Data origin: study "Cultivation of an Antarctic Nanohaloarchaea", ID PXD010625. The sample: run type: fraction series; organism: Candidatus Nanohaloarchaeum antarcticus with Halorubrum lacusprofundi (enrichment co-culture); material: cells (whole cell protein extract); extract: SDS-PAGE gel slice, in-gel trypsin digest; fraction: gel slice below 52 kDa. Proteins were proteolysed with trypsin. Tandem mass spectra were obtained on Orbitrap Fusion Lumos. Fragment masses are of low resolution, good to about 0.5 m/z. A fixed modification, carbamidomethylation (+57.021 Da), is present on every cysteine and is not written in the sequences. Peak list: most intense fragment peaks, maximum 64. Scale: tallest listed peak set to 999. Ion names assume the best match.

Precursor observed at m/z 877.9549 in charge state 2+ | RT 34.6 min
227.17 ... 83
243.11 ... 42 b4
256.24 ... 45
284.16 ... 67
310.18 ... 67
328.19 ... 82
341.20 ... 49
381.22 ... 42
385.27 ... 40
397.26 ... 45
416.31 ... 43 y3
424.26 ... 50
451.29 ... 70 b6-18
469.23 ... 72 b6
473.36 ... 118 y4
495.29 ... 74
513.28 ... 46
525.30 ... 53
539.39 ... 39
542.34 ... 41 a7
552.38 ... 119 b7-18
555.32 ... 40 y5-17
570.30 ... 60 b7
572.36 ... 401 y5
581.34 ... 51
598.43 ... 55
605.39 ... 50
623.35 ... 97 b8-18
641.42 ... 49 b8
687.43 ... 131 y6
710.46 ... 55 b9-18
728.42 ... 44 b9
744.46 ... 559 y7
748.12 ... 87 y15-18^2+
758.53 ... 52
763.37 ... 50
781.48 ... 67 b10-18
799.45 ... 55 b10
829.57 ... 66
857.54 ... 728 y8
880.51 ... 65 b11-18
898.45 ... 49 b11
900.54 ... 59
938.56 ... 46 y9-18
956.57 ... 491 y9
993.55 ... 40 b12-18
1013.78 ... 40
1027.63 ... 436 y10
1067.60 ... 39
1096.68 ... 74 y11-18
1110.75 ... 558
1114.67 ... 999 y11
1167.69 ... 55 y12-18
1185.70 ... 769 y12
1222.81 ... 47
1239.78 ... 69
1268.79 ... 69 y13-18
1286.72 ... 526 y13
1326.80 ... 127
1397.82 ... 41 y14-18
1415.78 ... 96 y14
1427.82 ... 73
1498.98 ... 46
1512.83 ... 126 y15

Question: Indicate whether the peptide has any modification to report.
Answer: None.

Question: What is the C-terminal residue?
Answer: Q = glutamine.

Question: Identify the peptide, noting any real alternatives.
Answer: GAGGPETASAVLGDVGRLQ, very strong, 99%

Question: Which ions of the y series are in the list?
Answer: y3, y4, y5, y6, y7, y8, y9, y10, y11, y12, y13, y14 and y15.

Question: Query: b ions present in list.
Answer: b4, b6, b7, b8, b9, b10 and b11.

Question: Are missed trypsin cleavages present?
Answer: 1; cleavage was missed after R17.

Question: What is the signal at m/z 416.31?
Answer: That peak, m/z 416.31, is y3: the last 3 residues (RLQ), charge 1+.